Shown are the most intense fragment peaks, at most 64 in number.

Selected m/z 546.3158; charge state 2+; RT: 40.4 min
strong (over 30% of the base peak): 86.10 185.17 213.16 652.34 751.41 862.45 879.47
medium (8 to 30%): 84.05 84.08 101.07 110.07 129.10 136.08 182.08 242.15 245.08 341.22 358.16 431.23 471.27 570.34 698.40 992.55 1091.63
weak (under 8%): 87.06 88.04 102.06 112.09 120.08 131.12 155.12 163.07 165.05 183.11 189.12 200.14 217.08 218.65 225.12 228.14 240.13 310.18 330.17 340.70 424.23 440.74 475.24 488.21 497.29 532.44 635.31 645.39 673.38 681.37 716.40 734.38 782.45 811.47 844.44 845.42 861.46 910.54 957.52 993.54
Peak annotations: E-H2O immonium = 84.05; K-NH3 immonium = 84.08; L/I immonium = 86.10; Q immonium = 101.07; E immonium = 102.06; R-NH3 immonium = 112.09; Y immonium = 136.08; y1 = 182.08; a2 = 185.17; int(QV-CO) = 200.14; b2 = 213.16; int(QV) = 228.14; int(IQ) = 242.15; y2 = 310.18; b3 = 341.22; y7-H2O²⁺ = 431.23; int(GREK) = 471.27; y5-NH3 = 635.31; y5 = 652.34; y6-NH3 = 734.38; y6 = 751.41; b7 = 782.45; y7-H2O = 861.46; y7-NH3 = 862.45; y7 = 879.47; b8 = 910.54; y8 = 992.55
Call: VIQVGREKY (99%)
Modifications: none | Theoretical neutral mass: 1090.6135 Da | Backbone bonds with an ion: 6 of 8 | Source protein: Rab11 family-interacting protein 5 (RAB11FIP5, Q9BXF6) | Protein's organism: Homo sapiens | Precursor neutral mass: 1090.617 Da | Order taken from the database: G5-E7

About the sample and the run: The origin of the sample is Homo sapiens. Conditions of this sample: extract: MHC class I immunoprecipitated peptides. No protease was used to prepare these peptides. What were the spectra measured on? orbitrap.